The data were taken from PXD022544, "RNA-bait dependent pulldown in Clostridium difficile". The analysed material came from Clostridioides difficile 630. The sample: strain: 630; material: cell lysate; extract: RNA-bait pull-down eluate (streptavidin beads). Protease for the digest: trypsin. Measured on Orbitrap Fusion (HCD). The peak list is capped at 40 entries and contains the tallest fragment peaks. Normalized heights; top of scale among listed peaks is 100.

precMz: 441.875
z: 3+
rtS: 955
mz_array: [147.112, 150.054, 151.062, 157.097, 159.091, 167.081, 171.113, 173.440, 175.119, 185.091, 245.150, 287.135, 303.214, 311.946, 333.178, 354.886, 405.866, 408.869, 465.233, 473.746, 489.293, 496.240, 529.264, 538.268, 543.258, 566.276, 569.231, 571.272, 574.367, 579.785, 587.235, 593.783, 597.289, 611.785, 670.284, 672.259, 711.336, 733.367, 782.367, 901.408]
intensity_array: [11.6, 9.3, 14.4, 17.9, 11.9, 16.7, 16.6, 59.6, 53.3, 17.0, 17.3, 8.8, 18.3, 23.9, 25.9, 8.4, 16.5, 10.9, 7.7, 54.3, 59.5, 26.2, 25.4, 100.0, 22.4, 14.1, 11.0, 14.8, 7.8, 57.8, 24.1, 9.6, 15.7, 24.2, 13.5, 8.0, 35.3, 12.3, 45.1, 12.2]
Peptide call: TM(ox)EGREDWKR
Assignment confidence: 99%
Mods: oxidation on M2 | Molecular formula: C54H86N18O19S | Theoretical neutral mass: 1322.6037 Da | Bonds covered: 7 of 9 | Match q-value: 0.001 | Protein's organism: Clostridioides difficile | Order taken from the database: G4-R5, E6-D7
Peaks accounted for: {"y8^2": 538.268, "y3": 489.293, "y9-CH4SO^2": 579.785, "y7^2": 473.746, "y1": 175.119, "y8-H2O^2": 529.264, "y9^2": 611.785, "y2": 303.214, "y3^2": 245.150, "b2-CH4SO": 185.091, "y5": 733.367, "imm. W": 159.091, "y7-NH3^2": 465.233}